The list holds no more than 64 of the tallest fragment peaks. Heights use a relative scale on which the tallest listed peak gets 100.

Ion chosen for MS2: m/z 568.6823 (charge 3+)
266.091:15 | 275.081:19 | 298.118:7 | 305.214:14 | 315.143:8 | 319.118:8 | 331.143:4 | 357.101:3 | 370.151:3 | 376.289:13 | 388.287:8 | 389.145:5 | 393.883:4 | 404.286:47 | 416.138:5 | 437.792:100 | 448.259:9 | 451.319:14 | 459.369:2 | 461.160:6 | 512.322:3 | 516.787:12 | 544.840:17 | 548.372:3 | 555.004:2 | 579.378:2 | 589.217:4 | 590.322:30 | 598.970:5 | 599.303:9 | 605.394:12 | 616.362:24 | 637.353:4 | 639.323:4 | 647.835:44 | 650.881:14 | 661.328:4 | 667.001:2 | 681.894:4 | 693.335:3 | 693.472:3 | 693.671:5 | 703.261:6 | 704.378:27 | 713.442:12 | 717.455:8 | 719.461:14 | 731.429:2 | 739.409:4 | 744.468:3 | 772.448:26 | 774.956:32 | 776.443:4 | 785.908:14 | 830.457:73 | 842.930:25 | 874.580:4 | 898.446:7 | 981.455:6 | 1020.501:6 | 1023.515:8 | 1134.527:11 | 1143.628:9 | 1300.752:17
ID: [TMTpro]-VPDVDIRGPK[TMTpro] - confident, 99%
PTMs: a TMTpro tag on the N-terminus and a TMTpro tag on K10 | Theoretical neutral mass: 1703.0227 Da | Intensity explained: 43% | Cleavages seen: 6 of 9 | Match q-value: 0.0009 | Protein: Neuroblast differentiation-associated protein AHNAK (AHNAK, Q09666) | Measured neutral mass: 1703.025 Da | Residues the ladder does not order: P2-D3, V4-D5, I6-R7
Peak identities: 305.214 -> intact tag | 376.289 -> a1 | 404.286 -> b1 | 437.792 -> y5++ | 451.319 -> y1 | 544.840 -> y7++ | 548.372 -> y2 | 605.394 -> y3 | 616.362 -> b3 | 650.881 -> y9++ | 744.468 -> y4-NH3 | 830.457 -> b5 | 874.580 -> y5 | 1300.752 -> y9

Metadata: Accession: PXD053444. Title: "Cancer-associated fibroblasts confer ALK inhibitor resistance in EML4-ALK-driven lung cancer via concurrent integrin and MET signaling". The sample analysed here came from Homo sapiens. The sample: run type: fraction series; extract: whole proteome (no phospho-enrichment); tmt channels: vehicle (DMSO) or ALK inhibitor (AL1), monoculture or coculture with fibroblasts, 4 replicates each; fraction: 16. The protease used was trypsin. Data acquired on Q Exactive.